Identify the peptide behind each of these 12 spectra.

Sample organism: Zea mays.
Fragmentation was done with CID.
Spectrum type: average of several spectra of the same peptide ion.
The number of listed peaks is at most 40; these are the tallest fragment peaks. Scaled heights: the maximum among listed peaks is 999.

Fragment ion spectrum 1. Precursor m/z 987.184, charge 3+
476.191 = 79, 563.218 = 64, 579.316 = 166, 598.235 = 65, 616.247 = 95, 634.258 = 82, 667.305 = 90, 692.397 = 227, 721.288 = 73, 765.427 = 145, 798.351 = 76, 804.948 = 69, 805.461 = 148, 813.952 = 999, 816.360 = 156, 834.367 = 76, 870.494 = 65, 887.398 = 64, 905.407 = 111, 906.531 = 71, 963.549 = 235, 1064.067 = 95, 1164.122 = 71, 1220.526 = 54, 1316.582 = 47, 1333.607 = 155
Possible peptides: {"DSTTASASLANSNLPPPTASLGTLISLFGR": "fairly confident"}
Ion assignments:
  476.19 b5
  563.22 b6
  579.32 y5
  616.25 b7-18
  634.26 b7
  692.40 y6
  721.29 b8
  765.43 y15(2+)
  804.95 y16-18(2+)
  813.95 y16(2+)
  816.36 b9-18
  834.37 b9
  870.49 y17(2+)
  887.40 b10-18
  905.41 b10
  906.53 y8
  963.55 y9
  1220.53 b13
  1316.58 b14-17
  1333.61 b14

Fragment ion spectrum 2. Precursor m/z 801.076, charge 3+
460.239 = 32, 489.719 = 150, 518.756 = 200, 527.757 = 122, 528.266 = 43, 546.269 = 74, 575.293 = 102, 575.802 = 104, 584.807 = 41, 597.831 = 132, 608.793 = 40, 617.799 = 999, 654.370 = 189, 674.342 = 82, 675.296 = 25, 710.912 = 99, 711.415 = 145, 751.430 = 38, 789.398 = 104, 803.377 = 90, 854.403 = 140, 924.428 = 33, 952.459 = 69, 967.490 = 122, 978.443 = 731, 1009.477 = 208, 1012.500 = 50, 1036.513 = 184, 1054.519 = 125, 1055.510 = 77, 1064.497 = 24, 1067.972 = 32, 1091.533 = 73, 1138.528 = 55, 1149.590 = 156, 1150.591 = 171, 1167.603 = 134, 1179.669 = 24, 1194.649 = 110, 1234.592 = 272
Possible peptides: {"AANAHEFIISLPQGYDTLVGER": "fairly confident"}
Ion assignments:
  460.24 y4
  518.76 b10-18(2+)
  527.76 b10(2+)
  528.27 b10(2+) iso1
  575.29 b11-18(2+)
  575.80 b11-18(2+) iso1
  608.79 y11-18(2+)
  617.80 y11(2+)
  674.34 y12(2+)
  789.40 y7
  854.40 b8
  952.46 y8
  967.49 b9
  1009.48 y9
  1012.50 b19-17(2+)
  1036.51 b10-18
  1054.52 b10
  1055.51 b10 iso1
  1149.59 b11-18
  1150.59 b11-17
  1167.60 b11
  1234.59 y11

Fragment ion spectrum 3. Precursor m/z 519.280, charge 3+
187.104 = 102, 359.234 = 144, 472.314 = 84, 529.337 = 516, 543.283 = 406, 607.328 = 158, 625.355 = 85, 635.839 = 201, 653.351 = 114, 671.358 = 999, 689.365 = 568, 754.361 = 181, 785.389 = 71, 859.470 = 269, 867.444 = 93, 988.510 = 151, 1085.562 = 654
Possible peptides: {"DVAGKPEGLC[Carbamidomethyl]GIAIR": "confident"}
Ion assignments:
  187.10 a2
  359.23 y3
  472.31 y4
  529.34 y5
  543.28 y10(2+)
  607.33 y11(2+)
  635.84 y12(2+)
  671.36 y13(2+)
  689.37 y6
  754.36 b8
  859.47 y8
  867.44 b9
  988.51 y9
  1085.56 y10

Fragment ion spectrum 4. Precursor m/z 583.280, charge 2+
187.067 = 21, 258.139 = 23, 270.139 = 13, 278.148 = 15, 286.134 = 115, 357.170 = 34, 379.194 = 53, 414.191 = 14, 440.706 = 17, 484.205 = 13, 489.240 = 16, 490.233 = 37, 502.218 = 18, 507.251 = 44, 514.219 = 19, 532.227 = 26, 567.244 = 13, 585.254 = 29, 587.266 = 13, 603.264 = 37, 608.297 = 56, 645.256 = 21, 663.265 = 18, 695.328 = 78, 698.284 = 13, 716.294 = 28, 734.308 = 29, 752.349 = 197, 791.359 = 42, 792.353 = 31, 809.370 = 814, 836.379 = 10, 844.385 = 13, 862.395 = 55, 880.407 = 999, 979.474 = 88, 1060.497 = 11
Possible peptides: {"DAVAGGSTQTMK": "confident"}
Ion assignments:
  187.07 b2
  258.14 a3
  278.15 y2
  286.13 b3
  357.17 b4
  379.19 y3
  414.19 b5
  440.71 y9(2+)
  489.24 y4-18
  490.23 y10(2+)
  507.25 y4
  608.30 y5
  695.33 y6
  752.35 y7
  791.36 y8-18
  792.35 y8-18 iso1
  809.37 y8
  862.40 y9-18
  880.41 y9
  979.47 y10

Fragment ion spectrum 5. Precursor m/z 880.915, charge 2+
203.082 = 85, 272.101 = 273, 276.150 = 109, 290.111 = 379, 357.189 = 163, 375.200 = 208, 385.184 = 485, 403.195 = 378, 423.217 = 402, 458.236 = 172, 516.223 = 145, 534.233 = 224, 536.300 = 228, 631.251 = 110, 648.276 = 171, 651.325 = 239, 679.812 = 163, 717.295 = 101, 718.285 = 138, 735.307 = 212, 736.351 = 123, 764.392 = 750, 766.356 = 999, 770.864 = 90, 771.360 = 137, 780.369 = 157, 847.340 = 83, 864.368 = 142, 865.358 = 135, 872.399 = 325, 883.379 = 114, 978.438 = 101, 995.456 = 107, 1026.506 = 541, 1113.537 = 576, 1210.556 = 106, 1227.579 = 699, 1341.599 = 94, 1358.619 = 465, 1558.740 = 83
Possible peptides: {"AMSIMNSFIN[Deamidated]DIFEK": "confident"}
Ion assignments:
  203.08 b2
  272.10 b3-18
  276.15 y2
  290.11 b3
  375.20 a4
  385.18 b4-18
  403.20 b4
  423.22 y3
  516.22 b5-18
  534.23 b5
  536.30 y4
  631.25 b6-17
  648.28 b6
  651.33 y5
  679.81 y11(2+)
  717.30 b7-18
  718.29 b7-17
  735.31 b7
  736.35 y12(2+)
  766.36 y6
  770.86 y13-18(2+)
  771.36 y13-17(2+)
  864.37 b8-18
  865.36 b8-17
  872.40 p-17(2+)
  978.44 b9-17
  995.46 b9
  1026.51 y8
  1113.54 y9
  1210.56 y10-17
  1227.58 y10
  1341.60 y11-17
  1358.62 y11
  1558.74 y13

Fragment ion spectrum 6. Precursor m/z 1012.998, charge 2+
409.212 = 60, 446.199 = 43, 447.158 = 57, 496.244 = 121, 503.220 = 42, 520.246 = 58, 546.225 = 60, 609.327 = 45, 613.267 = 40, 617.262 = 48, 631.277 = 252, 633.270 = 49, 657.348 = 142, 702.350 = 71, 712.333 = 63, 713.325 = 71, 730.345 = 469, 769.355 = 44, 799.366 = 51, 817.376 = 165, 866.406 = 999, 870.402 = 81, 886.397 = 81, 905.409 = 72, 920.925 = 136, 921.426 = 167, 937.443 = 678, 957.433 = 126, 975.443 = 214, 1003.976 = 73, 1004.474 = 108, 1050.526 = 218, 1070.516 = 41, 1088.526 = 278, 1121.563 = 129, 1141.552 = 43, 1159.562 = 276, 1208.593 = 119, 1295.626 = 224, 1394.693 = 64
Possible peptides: {"AITC[Carbamidomethyl]GQVSSAIAPC[Carbamidomethyl]LSYAR": "confident"}
Ion assignments:
  409.21 y3
  446.20 b4
  447.16 int(TC[Carbamidomethyl]GQ)
  496.24 y4
  503.22 b5
  609.33 y5
  613.27 b6-18
  631.28 b6
  702.35 a7
  712.33 b7-18
  713.33 b7-17
  730.35 b7
  769.36 y6
  799.37 b8-18
  817.38 b8
  866.41 y7
  870.40 y16(2+)
  886.40 b9-18
  920.93 y17(2+)
  921.43 y17(2+) iso1
  937.44 y8
  957.43 b10-18
  975.44 b10
  1003.98 p-18(2+)
  1004.47 p-17(2+)
  1050.53 y9
  1070.52 b11-18
  1088.53 b11
  1121.56 y10
  1141.55 b12-18
  1159.56 b12
  1208.59 y11
  1295.63 y12
  1394.69 y13

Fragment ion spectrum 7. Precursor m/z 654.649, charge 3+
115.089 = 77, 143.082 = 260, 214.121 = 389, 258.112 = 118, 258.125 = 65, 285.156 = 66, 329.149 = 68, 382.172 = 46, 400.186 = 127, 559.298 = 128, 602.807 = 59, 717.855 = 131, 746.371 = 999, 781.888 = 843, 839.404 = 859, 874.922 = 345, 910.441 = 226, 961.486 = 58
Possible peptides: {"AAAADAGETSPGEEVFGARR": "fairly confident"}
Ion assignments:
  115.09 a2
  143.08 b2
  214.12 b3
  258.11 int(AAD)
  285.16 b4
  329.15 int(AAAD)
  382.17 b5-18
  400.19 b5
  559.30 y10(2+)
  602.81 y11(2+)
  717.86 y13(2+)
  746.37 y14(2+)
  781.89 y15(2+)
  839.40 y16(2+)
  874.92 y17(2+)
  910.44 y18(2+)

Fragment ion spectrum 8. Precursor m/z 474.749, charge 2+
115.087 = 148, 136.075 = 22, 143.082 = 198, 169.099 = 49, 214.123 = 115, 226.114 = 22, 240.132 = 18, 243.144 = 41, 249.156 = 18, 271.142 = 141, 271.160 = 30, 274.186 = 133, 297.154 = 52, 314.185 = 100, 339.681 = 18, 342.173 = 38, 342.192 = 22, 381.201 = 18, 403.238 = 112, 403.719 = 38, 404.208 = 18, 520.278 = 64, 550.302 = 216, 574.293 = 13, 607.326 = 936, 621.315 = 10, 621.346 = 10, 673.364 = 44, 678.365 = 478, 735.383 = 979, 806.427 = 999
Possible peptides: {"AAAGAGFEVR": "confident"}
Ion assignments:
  115.09 a2
  143.08 b2
  214.12 b3
  243.14 a4
  271.14 b4
  274.19 y2
  314.19 a5
  339.68 y6(2+)
  342.17 b5
  381.20 b6-18
  403.24 y3
  403.72 y8(2+)
  550.30 y4
  607.33 y5
  678.37 y6
  735.38 y7
  806.43 y8

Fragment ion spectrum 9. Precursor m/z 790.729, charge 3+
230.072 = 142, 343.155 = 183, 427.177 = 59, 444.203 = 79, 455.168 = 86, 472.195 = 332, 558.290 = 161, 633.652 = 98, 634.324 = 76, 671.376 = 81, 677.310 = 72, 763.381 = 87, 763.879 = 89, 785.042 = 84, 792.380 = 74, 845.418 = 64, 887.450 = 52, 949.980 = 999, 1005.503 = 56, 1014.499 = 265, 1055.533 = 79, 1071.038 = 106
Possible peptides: {"DNLEPYLGLHYPATDIPQASR": "fairly confident"}
Ion assignments:
  230.07 b2
  343.16 b3
  444.20 a4
  455.17 b4-17
  472.20 b4
  558.29 y5
  671.38 y6
  763.38 y14(2+)
  763.88 y14(2+) iso1
  785.04 p-17(3+)
  887.45 y8
  949.98 y17(2+)
  1005.50 y18-18(2+)
  1014.50 y18(2+)
  1055.53 y10
  1071.04 y19(2+)

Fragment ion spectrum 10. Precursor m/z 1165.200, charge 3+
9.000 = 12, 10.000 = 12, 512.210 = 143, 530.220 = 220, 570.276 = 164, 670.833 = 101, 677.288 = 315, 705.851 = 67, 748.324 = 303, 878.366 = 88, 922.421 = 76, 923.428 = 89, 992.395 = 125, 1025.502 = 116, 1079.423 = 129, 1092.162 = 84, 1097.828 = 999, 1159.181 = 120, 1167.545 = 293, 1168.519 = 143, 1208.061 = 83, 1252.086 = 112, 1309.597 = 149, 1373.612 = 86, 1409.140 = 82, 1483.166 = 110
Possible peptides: {"AMPTEFAEDSPFDLVSSSGDATVNPSEWTIHR": "fairly confident"}
Ion assignments:
  512.21 b5-18
  530.22 b5
  570.28 y9(2+)
  677.29 b6
  705.85 y12(2+)
  748.32 b7
  922.42 y17(2+)
  992.40 b9
  1025.50 y8
  1079.42 b10
  1097.83 y30(3+)
  1159.18 p-18(3+)
  1208.06 y22(2+)
  1373.61 y25(2+)
  1409.14 y26(2+)

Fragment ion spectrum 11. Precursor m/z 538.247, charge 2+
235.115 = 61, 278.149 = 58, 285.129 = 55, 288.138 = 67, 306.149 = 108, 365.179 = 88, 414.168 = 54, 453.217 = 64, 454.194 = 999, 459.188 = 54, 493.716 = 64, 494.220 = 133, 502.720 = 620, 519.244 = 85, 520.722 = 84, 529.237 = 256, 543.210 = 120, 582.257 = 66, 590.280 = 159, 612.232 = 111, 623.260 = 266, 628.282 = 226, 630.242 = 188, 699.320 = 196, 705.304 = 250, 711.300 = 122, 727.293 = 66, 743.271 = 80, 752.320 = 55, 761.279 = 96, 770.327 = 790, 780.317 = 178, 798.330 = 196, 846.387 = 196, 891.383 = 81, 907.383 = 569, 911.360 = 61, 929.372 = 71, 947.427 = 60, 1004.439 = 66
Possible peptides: {"APHFEESMK": "confident"}
Ion assignments:
  235.12 int(PH)
  278.15 y2
  285.13 int(HF)
  288.14 b3-18
  306.15 b3
  365.18 y3
  414.17 int(HFE)
  453.22 b4
  454.19 y7(2+)
  493.72 y8-18(2+)
  494.22 y4
  502.72 y8(2+)
  529.24 p-18(2+)
  543.21 int(HFEE)
  582.26 b5
  623.26 y5
  711.30 b6
  727.29 int(PHFEES)
  752.32 y6-18
  770.33 y6
  780.32 b7-18
  798.33 b7
  907.38 y7
  911.36 b8-18
  929.37 b8
  1004.44 y8

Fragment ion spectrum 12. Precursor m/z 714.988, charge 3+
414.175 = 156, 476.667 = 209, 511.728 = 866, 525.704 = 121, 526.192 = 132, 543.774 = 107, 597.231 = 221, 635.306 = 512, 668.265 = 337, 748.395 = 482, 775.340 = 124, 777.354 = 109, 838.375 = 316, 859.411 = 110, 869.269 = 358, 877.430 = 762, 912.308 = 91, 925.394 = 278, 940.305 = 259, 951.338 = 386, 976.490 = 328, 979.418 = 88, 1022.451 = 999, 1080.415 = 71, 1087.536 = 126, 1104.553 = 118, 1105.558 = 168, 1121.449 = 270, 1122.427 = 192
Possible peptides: {"DADSDSYDAVQVELGC[Carbamidomethyl]TIGK": "fairly confident"}
Ion assignments:
  543.77 y10-18(2+)
  635.31 y6
  748.40 y7
  859.41 y8-18
  869.27 b8
  877.43 y8
  912.31 a9
  940.31 b9
  976.49 y9
  1087.54 y10-17
  1104.55 y10